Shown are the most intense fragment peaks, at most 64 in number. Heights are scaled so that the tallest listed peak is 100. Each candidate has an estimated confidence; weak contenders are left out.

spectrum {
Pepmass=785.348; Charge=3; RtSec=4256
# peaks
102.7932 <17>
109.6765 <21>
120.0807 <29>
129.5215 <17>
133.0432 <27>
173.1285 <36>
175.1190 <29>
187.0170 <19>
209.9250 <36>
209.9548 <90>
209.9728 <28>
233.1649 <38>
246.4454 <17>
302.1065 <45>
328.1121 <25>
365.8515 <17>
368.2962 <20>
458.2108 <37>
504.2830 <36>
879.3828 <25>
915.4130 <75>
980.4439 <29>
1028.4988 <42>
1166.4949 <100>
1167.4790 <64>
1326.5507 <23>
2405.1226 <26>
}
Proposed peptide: IC[+57.0215]HFGTAQLC[+57.0215]GETDEMSLER
ID confidence: very likely
Modifications: carbamidomethylation on C2 and carbamidomethylation on C10; Chemical formula: C96H152N28O35S3; Calculated mass: 2353.0137 Da; Explained intensity: 47%; Bond coverage: 7 of 19; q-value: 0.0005; Residues whose order the peaks leave open: I1-Q8, G11-E12, D14-M16, S17-E19
Fragment ions:
imm. F: 120.0807
imm. C(cam): 133.0432
y1: 175.1190
b8^2: 458.2108
y4: 504.2830
y7: 879.3828
b8: 915.4130
y8: 980.4439
b9: 1028.4988
y10: 1166.4949
y11: 1326.5507

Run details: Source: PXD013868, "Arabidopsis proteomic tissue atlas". The sample was prepared from Arabidopsis thaliana. Sample conditions: strain: Columbia-0; genotype: wild type. Proteins were digested with trypsin. Instrument = Q Exactive HF; fragmentation = HCD.